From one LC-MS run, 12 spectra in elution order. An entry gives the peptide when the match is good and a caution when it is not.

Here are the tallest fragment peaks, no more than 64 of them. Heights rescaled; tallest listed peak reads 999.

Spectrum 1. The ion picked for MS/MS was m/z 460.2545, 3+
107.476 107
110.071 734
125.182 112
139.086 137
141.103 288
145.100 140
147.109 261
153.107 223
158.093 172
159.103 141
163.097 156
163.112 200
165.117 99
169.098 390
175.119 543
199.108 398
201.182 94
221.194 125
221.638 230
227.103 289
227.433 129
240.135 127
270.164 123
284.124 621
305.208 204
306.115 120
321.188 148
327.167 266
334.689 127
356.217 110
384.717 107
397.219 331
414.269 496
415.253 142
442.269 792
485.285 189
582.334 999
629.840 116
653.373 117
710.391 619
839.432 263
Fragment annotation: 175.119 (y1); 485.285 (y5); 582.334 (y6); 653.373 (y7); 710.391 (y8); 839.432 (y9); 442.269 (b1); 221.638 (b1++); 270.164 (b2++); 334.689 (b3++); 158.093 (y1-NH3); 397.219 (y4-NH3); 414.269 (a1); 141.103 (int. AP-CO); 169.098 (int. AP); 199.108 (int. PE-CO); 227.103 (int. PE); 240.135 (int. APA); 284.124 (int. PEG); 110.071 (Imm-H)
Interpretation: (+304.21)-HPEGAPAPAAR picked at isotope +1 (prob. 0.99)
Mods: an iTRAQ 8-plex tag on the N-terminus | Theoretical neutral mass: 1376.7468 Da | Source protein: Mannosidase endo-alpha like (MANEAL, A0A452F1P3)

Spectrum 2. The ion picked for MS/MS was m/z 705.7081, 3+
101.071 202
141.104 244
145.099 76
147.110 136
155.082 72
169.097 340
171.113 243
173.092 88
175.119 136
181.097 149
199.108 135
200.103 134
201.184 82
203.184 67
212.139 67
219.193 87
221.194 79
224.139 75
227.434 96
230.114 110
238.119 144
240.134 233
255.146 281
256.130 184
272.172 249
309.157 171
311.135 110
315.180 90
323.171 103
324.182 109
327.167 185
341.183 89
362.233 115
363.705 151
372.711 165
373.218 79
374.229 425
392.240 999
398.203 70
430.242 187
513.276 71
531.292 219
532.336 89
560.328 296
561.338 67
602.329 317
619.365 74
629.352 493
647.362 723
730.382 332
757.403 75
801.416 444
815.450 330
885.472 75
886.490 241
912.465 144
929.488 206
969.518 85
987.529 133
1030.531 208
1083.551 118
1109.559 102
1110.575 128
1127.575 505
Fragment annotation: 175.119 (y1); 272.172 (y2); 373.218 (y3); 430.242 (y4); 531.292 (y5); 602.329 (y6); 730.382 (y7); 801.416 (y8); 929.488 (y9); 1030.531 (y10); 1127.575 (y11); 392.240 (b1); 560.328 (b3); 647.362 (b4); 815.450 (b6); 886.490 (b7); 987.529 (b8); 255.146 (y2-NH3); 513.276 (y5-H2O); 912.465 (y9-NH3); 1109.559 (y11-H2O); 1110.575 (y11-NH3); 629.352 (b4-H2O); 969.518 (b8-H2O); 532.336 (a3); 619.365 (a4); 155.082 (int. AT-H2O); 169.097 (int. PA); 171.113 (int. TP-CO); 173.092 (int. AT); 181.097 (int. TP-H2O); 199.108 (int. TP); 200.103 (int. QA); 230.114 (int. TQ); 238.119 (int. PAS-H2O); 240.134 (int. PAA); 256.130 (int. PAS); 309.157 (int. PTQ-H2O); 327.167 (int. PTQ); 341.183 (int. PAAT); 398.203 (int. PTQA); 101.071 (Imm-Q)
Interpretation: (+304.21)-SPASPAATPTQAQATGTPR picked at isotope +1 (prob. 0.99)
Mods: an iTRAQ 8-plex tag on the N-terminus | Theoretical neutral mass: 2113.1070 Da | Source protein: Treacle ribosome biosis factor 1 (TCOF1, A0A452DVG1)

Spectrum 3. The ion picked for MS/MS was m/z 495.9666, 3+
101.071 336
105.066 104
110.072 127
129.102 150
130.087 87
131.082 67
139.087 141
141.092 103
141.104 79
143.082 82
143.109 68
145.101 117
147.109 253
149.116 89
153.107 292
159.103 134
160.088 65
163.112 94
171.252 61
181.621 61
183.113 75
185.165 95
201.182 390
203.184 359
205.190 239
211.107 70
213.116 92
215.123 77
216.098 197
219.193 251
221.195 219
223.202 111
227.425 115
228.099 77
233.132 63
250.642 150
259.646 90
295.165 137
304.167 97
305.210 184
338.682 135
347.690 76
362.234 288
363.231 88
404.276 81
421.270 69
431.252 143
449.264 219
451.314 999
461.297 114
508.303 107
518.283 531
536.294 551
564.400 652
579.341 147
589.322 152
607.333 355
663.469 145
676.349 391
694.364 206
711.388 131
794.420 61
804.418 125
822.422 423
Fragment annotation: 451.314 (y1); 564.400 (y2); 663.469 (y3); 362.234 (b1); 449.264 (b2); 536.294 (b3); 607.333 (b4); 694.364 (b5); 822.422 (b6); 431.252 (b2-H2O); 518.283 (b3-H2O); 589.322 (b4-H2O); 676.349 (b5-H2O); 804.418 (b6-H2O); 421.270 (a2); 508.303 (a3); 579.341 (a4); 216.098 (int. SQ); 101.071 (Imm-Q); 305.210 (tag ion)
Interpretation: (+304.21)-GSSASQVLK(+304.21) picked at isotope +1 (prob. 0.99)
Mods: an iTRAQ 8-plex tag on the N-terminus and an iTRAQ 8-plex tag on K9 | Theoretical neutral mass: 1483.8820 Da | Source protein: Solute carrier family 25 member 3 (SLC25A3, A0A452G9E1)

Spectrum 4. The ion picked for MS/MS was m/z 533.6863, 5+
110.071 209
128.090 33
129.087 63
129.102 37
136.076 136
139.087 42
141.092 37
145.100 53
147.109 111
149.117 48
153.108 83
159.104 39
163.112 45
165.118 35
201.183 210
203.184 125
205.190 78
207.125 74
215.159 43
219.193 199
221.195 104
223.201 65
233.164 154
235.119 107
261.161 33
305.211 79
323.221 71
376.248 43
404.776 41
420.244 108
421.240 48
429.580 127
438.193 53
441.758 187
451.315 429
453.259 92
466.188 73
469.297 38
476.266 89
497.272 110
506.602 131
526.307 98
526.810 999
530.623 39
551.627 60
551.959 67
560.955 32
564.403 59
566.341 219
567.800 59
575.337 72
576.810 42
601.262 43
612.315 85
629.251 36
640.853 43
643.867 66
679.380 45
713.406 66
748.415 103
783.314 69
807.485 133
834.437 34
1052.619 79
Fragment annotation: 451.315 (y1); 566.341 (y2); 713.406 (y3); 376.248 (b1); 404.776 (b2++); 469.297 (b3++); 1052.619 (b4); 526.810 (b4++); 575.337 (b5++); 643.867 (b6++); 429.580 (b6+++); 679.380 (b7++); 453.259 (b7+++); 506.602 (b8+++); 560.955 (b9+++); 235.119 (int. PH); 466.188 (int. PHAC(+57.02)); 629.251 (int. PHAC(+57.02)Y); 110.071 (Imm-H); 136.076 (Imm-Y); 305.211 (tag ion)
Interpretation: (+304.21)-AK(+304.21)EDPHAC(+57.02)YATVFDK(+304.21) (prob. 0.99)
Mods: an iTRAQ 8-plex tag on the N-terminus, an iTRAQ 8-plex tag on K2, carbamidomethylation on C8 and an iTRAQ 8-plex tag on K15 | Theoretical neutral mass: 2663.4146 Da

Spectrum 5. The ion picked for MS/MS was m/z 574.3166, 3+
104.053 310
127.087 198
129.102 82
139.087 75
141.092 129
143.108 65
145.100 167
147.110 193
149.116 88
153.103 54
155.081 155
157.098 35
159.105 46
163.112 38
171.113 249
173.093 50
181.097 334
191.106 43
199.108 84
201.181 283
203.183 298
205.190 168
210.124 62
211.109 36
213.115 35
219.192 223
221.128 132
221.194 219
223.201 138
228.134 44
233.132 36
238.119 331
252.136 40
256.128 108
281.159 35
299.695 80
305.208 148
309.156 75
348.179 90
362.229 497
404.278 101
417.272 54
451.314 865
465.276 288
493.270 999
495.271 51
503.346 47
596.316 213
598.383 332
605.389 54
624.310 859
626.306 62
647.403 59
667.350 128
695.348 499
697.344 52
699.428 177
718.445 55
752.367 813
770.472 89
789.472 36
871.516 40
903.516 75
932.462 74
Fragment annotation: 451.314 (y1); 598.383 (y2); 299.695 (y2++); 699.428 (y3); 770.472 (y4); 871.516 (y5); 362.229 (b1); 493.270 (b2); 624.310 (b3); 695.348 (b4); 752.367 (b5); 932.462 (b7-H2O); 465.276 (a2); 596.316 (a3); 667.350 (a4); 127.087 (int. GP-CO); 155.081 (int. GP); 171.113 (int. PT-CO); 181.097 (int. PT-H2O); 199.108 (int. PT); 238.119 (int. GPT-H2O); 256.128 (int. GPT); 104.053 (Imm-M); 305.208 (tag ion)
Interpretation: (+304.21)-GMMAGPTATFK(+304.21) picked at isotope +1 (prob. 0.99)
Mods: an iTRAQ 8-plex tag on the N-terminus and an iTRAQ 8-plex tag on K11 | Theoretical neutral mass: 1718.9309 Da | Source protein: Cytokine-like nuclear factor N-PAC (GLYR1, A0A8C2QY60)

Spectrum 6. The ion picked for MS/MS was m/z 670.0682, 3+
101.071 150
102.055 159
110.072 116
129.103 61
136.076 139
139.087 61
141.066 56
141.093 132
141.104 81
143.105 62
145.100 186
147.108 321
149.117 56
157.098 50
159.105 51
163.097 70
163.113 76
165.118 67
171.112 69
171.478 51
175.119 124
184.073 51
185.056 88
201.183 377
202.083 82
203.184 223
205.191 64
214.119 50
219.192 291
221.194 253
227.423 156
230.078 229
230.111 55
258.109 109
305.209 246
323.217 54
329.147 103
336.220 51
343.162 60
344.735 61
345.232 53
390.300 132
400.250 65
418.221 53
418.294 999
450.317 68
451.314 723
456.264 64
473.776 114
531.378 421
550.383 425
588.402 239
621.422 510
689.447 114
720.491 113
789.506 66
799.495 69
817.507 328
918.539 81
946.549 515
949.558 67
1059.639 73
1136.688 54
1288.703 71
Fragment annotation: 451.314 (y1); 550.383 (y2); 621.422 (y3); 720.491 (y4); 949.558 (y6); 418.294 (b1); 531.378 (b2); 588.402 (b3); 689.447 (b4); 817.507 (b5); 946.549 (b6); 1059.639 (b7); 1288.703 (b9); 799.495 (b5-H2O); 390.300 (a1); 171.112 (int. LG); 202.083 (int. NN(+0.98)-CO); 230.078 (int. NN(+0.98)); 258.109 (int. QE); 329.147 (int. NN(+0.98)V); 343.162 (int. LNN(+0.98)); 101.071 (Imm-Q); 102.055 (Imm-E)
Interpretation: (+304.21)-ILGTQELNN(+0.98)VAVK(+304.21) (prob. 0.45) or (+304.21)-ILGTQELN(+0.98)NVAVK(+304.21) (prob. 0.40)

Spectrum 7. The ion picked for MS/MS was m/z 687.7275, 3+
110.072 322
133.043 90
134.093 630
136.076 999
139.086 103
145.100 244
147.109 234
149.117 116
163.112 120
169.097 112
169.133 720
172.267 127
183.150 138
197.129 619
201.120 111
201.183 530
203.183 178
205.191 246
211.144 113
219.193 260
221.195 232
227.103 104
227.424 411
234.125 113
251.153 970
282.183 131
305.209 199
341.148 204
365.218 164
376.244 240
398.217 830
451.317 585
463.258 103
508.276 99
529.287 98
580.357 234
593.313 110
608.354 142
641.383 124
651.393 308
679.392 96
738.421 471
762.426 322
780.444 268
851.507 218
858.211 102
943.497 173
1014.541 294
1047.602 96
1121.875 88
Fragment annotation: 451.317 (y1); 580.357 (y2); 651.393 (y3); 738.421 (y4); 851.507 (y5); 641.383 (y9++); 251.153 (b2); 398.217 (b3); 608.354 (b5); 679.392 (b6); 780.444 (b7); 943.497 (b8); 1014.541 (b9); 762.426 (b7-H2O); 463.258 (b8-H2O++); 169.097 (int. AP); 169.133 (int. PV-CO); 183.150 (int. PL-CO); 197.129 (int. PV); 211.144 (int. PL); 282.183 (int. PLA); 110.072 (Imm-H); 136.076 (Imm-Y); 305.209 (tag ion)
Interpretation: IHFPLATYAPVISAEK(+304.21) (prob. 0.99)
Mods: an iTRAQ 8-plex tag on K16 | Theoretical neutral mass: 2060.1613 Da

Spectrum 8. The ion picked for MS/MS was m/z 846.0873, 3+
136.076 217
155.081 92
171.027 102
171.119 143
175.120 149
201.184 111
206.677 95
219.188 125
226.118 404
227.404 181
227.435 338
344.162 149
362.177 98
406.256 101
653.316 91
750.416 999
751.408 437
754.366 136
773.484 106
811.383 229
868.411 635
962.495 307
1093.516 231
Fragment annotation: 175.120 (y1); 750.416 (y6); 962.495 (y8); 406.256 (b1); 653.316 (b3); 754.366 (b4); 811.383 (b5); 868.411 (b6); 1093.516 (b8); 155.081 (int. GP); 226.118 (int. PQ); 136.076 (Imm-Y)
Interpretation: (+304.21)-TSC(+57.02)TGGPQLFGYPDPTYLTR picked at isotope +1 (prob. 0.90)
Mods: an iTRAQ 8-plex tag on the N-terminus and carbamidomethylation on C3 | Theoretical neutral mass: 2534.2418 Da | Source protein: E3 ubiquitin-protein ligase (DTX3, A0A8C2XXC0)

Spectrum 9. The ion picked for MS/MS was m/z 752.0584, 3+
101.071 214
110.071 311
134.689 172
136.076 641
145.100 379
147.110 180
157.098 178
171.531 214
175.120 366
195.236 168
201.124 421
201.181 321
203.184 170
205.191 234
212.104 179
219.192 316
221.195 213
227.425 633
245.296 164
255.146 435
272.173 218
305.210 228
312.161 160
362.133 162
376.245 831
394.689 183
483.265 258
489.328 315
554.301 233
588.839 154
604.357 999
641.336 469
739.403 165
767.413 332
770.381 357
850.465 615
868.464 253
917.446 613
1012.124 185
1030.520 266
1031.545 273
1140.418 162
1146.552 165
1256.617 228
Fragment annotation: 175.120 (y1); 272.173 (y2); 483.265 (y4); 554.301 (y5); 641.336 (y6); 770.381 (y7); 917.446 (y8); 1030.520 (y9); 376.245 (b1); 489.328 (b2); 604.357 (b3); 767.413 (b4); 868.464 (b5); 255.146 (y2-NH3); 312.161 (y6-H2O++); 850.465 (b5-H2O); 212.104 (int. PN); 101.071 (Imm-Q); 136.076 (Imm-Y); 305.210 (tag ion)
Interpretation: (+304.21)-AIDYTIQN(+0.98)IFESAPNPR (prob. 0.65) or (+304.21)-AIDYTIQ(+0.98)NIFESAPNPR (prob. 0.15) or (+304.21)-AIDYTIQNIFESAPNPR picked at isotope +1 (prob. 0.10)

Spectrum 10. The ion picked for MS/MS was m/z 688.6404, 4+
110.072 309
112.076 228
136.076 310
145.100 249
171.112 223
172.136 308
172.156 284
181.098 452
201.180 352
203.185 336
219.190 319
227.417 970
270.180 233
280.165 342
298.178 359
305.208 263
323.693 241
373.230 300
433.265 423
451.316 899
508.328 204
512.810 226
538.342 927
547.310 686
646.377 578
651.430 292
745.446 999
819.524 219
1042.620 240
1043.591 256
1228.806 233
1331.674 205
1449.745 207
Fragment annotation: 451.316 (y1); 538.342 (y2); 651.430 (y3); 433.265 (b1); 547.310 (b2); 646.377 (b3); 745.446 (b4); 1042.620 (b7); 270.180 (int. VVA); 305.208 (tag ion)
Interpretation: (+304.21)-QNVVPTVVAVGSDVDTDVLSK(+304.21) picked at isotope +1 (prob. 0.90)
Mods: an iTRAQ 8-plex tag on the N-terminus and an iTRAQ 8-plex tag on K21 | Theoretical neutral mass: 2749.5323 Da | Source protein: Collagen alpha-2(VI) chain (COL6A2, A0A8C2NYL9)

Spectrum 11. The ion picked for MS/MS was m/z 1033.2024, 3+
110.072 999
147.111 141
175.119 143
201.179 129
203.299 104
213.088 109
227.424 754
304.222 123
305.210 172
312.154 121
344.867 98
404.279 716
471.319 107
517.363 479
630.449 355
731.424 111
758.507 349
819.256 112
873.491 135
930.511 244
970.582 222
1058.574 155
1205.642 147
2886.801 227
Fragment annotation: 175.119 (y1); 873.491 (y8); 930.511 (y9); 1058.574 (y10); 1205.642 (y11); 404.279 (b1); 517.363 (b2); 630.449 (b3); 758.507 (b4); 970.582 (b6); 213.088 (int. PD); 312.154 (int. PDV); 110.072 (Imm-H); 305.210 (tag ion)
Interpretation: (+304.21)-VILQPDVHPGN(+0.98)C(+57.02)WAFQGPQGFAVVR (prob. 0.55) or (+304.21)-VILQPDVHPGNC(+57.02)WAFQGPQGFAVVR picked at isotope +1 (prob. 0.35)

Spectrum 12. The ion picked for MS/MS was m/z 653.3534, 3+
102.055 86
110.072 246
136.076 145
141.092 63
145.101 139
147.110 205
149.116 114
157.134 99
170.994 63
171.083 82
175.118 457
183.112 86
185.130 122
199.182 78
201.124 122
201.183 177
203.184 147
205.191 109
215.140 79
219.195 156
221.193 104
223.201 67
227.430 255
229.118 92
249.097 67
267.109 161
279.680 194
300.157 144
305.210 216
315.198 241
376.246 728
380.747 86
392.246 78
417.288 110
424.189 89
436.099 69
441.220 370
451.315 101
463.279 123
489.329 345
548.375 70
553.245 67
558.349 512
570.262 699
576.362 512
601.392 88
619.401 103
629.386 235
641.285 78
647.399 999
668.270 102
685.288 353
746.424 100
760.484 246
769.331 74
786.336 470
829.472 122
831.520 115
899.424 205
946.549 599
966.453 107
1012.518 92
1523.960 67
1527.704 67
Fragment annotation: 175.118 (y1); 441.220 (y3); 570.262 (y4); 685.288 (y5); 786.336 (y6); 899.424 (y7); 376.246 (b1); 489.329 (b2); 576.362 (b3); 647.399 (b4); 760.484 (b5); 831.520 (b6); 946.549 (b7); 424.189 (y3-NH3); 668.270 (y5-NH3); 558.349 (b3-H2O); 629.386 (b4-H2O); 548.375 (a3); 157.134 (int. AI-CO); 183.112 (int. LS-H2O); 185.130 (int. AI); 201.124 (int. LS); 215.140 (int. LT); 229.118 (int. DL); 249.097 (int. EH-H2O); 267.109 (int. EH); 300.157 (int. IAD); 102.055 (Imm-E); 110.072 (Imm-H); 305.210 (tag ion)
Interpretation: (+304.21)-ALSAIADLLTN(+0.98)EHER (prob. 0.99)
Mods: an iTRAQ 8-plex tag on the N-terminus and deamidation on N11 | Theoretical neutral mass: 1957.0423 Da

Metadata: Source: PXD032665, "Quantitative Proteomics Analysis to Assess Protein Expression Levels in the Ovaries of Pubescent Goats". Sampled organism(s): Capra hircus. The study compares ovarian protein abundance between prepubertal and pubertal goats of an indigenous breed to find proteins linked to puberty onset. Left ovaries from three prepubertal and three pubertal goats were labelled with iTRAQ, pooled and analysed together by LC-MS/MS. Ovarian proteins extracted, trypsin digested, iTRAQ labelled and pooled; Easy-nLC 1200 C18 nano-LC (60 min gradient) coupled to Orbitrap Exploris 480, nano-ESI positive, data-dependent acquisition with HCD. Conditions of this sample: strain: Anhui white goat; material: ovary; itraq mix: prepubertal and pubertal ovaries. The proteins were cleaved with trypsin.